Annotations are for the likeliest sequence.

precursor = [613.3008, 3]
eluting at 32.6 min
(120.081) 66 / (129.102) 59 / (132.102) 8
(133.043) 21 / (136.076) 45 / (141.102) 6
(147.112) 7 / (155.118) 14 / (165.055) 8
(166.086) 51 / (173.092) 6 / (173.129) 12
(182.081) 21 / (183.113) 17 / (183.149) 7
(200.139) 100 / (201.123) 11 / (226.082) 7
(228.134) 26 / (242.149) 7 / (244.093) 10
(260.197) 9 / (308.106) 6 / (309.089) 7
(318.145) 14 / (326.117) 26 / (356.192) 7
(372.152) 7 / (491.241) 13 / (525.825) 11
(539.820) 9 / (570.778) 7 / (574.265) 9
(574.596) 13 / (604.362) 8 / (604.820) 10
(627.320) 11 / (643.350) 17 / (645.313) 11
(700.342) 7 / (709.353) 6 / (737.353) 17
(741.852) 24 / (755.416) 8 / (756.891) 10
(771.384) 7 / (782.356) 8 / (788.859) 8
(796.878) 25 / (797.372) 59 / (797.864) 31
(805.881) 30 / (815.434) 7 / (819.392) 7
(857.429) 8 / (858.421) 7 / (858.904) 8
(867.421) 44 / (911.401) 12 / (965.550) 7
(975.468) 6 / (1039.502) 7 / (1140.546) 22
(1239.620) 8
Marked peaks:
mz,ion
166.086,y1
326.117,y2
782.356,y6
911.401,y7
1039.502,y8
1140.546,y9
570.778,y9^2+
1239.620,y10
741.852,y12^2+
805.881,y13^2+
228.134,b2
356.192,b3
756.891,b13^2+
308.106,y2-H2O
796.878,y13-H2O^2+
797.372,y13-NH3^2+
200.139,a2
173.092,int. TA
173.129,int. VT-CO
183.113,int. VT-H2O
201.123,int. VT
226.082,int. NE-H2O
242.149,int. LQ
244.093,int. NE
372.152,int. QNE
120.081,immonium F
133.043,immonium C(cam)
Leading candidate: NLQNEVTKERTAQC[Carbamidomethyl]F
Probability: 0.99
PTMs: carbamidomethylation on C14
Elemental formula: C76H124N24O27S
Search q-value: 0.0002
Source protein: Pre-mRNA-processing-splicing factor 8 (PRPF8, Q6P2Q9)
Organism: Homo sapiens
Measured neutral mass: 1836.881 Da
Order not fixed by the main ion series: N1-L2, N4-E5, R10-Q13

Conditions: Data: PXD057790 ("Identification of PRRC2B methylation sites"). Sample from Homo sapiens. Sample conditions: strain: HEK 293T; extract: chymotrypsin digest. Proteolytic enzyme: chymotrypsin. How were the spectra acquired? On Q Exactive, using HCD.